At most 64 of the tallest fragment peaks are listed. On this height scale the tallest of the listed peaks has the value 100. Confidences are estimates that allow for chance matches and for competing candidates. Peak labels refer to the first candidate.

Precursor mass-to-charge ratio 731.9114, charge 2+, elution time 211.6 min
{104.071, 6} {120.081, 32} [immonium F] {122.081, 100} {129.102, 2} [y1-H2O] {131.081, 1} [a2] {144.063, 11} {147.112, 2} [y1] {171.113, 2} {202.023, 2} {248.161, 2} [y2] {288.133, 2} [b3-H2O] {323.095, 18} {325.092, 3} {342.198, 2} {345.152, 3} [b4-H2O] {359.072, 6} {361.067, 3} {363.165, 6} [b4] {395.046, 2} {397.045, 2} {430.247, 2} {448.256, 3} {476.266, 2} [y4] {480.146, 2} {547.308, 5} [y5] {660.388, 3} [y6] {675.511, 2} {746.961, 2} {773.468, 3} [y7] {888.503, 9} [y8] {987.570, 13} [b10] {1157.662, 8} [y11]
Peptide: GTFGIVDILADLTK (prob. 90%) or GTFGIVDILADITK (prob. 10%)
Mass alone cannot separate the I and L versions.
Formula: C67H111N15O21; Precursor mass error: +0.2 ppm; Explained intensity: 36%; Cleavages seen: 9 of 13; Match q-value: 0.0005; Neutral mass: 1461.808 Da

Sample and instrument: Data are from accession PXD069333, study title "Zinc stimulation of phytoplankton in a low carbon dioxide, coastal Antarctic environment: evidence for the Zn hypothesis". Experimental condition: organism: marine phytoplankton community (marine metagenome); material: seawater particulate biomass on GFF filter; setting: coastal Antarctic surface ocean, shipboard incubation; treatment: iron + zinc. Digested with trypsin. Tandem mass spectra were obtained on Orbitrap Fusion.